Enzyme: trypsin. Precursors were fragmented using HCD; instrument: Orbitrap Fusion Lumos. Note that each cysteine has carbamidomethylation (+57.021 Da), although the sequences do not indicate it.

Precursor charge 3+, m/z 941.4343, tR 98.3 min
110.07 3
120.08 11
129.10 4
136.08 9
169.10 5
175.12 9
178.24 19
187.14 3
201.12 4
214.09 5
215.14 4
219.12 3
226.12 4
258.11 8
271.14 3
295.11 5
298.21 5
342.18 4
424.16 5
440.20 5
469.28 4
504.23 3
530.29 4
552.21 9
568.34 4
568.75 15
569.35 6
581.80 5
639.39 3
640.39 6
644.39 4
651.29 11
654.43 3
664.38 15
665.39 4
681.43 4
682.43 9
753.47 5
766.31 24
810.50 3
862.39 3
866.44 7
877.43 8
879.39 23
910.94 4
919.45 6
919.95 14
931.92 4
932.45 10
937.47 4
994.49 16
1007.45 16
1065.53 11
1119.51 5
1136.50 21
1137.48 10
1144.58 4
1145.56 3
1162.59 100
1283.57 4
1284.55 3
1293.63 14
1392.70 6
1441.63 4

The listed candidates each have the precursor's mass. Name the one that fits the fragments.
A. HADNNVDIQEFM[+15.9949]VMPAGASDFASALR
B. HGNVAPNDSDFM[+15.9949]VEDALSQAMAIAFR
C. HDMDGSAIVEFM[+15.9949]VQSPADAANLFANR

A

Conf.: high, 99%
Labelled peaks: 1162.59: y12; 766.31: b7; 879.39: b8; 1136.50: b10; 1007.45: b9; 994.49: y10; 664.38: y6; 568.75: b10++; 1293.63: y13; 1065.53: y11; 120.08: imm(F); 651.29: b6; 552.21: b5; 175.12: y1; 258.11: int(QE); 866.44: y8; 1392.70: y14; 581.80: y12++; 169.10: int(PA); 424.16: int(EFM[+15.9949]); 440.20: b8++; 295.11: int(FM[+15.9949]); 226.12: int(PAG); 937.47: y9; 1144.58: y12-H2O; 1283.57: b11; 110.07: imm(H); 504.23: b9++; 1145.56: y12-NH3